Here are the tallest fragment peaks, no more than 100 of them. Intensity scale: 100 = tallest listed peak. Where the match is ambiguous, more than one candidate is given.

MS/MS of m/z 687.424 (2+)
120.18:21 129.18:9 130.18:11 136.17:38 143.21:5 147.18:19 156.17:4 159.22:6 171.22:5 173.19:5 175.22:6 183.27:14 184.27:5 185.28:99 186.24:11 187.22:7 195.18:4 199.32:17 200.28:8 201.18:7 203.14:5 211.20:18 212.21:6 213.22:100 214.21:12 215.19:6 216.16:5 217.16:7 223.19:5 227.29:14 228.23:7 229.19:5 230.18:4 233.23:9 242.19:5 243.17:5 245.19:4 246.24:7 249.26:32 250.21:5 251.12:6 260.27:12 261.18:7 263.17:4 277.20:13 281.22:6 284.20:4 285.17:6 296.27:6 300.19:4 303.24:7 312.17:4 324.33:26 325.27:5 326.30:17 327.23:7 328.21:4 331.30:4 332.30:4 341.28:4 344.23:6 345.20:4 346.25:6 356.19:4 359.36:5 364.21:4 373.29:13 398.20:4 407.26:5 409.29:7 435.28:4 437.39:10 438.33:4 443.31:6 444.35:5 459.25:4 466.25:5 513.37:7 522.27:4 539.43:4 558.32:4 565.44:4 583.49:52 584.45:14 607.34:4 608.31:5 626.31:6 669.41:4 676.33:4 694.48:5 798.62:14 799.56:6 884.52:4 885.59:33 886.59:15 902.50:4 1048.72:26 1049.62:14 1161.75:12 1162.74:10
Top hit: VLLYSSQPLLLK
Match probability: 0.99
PTMs: none; Formula: C66H112N14O17; Explained intensity: 50%; Backbone bonds with an ion: 8 of 11; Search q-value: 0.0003; Species: Apis mellifera; Precursor neutral mass: 1372.833 Da
Explained peaks: y1-18 = 129.18, y1-17 = 130.18, imm. Y = 136.17, y1 = 147.18, a2 = 185.28, b2-18 = 195.18, b2 = 213.22, y2 = 260.27, b3 = 326.30, y3 = 373.29, b5-18 = 558.32, y5-18 = 565.44, y5 = 583.49, y5 M+1 = 584.45, y6-17 = 694.48, y7 = 798.62, y7 M+1 = 799.56, y8 = 885.59, y8 M+1 = 886.59, y9 = 1048.72, y9 M+1 = 1049.62, y10 = 1161.75, y10 M+1 = 1162.74

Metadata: Taxon: Apis mellifera. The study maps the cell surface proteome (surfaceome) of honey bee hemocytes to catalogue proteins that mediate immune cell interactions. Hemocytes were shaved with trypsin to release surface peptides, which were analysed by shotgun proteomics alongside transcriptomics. The sample: material: hemocytes; extract: cell-surface tryptic shaving peptides. Enzyme: trypsin. The measurements used Orbitrap Exploris 240 as the mass spectrometer and HCD for fragmentation. Fragment tolerance: 0.5 m/z.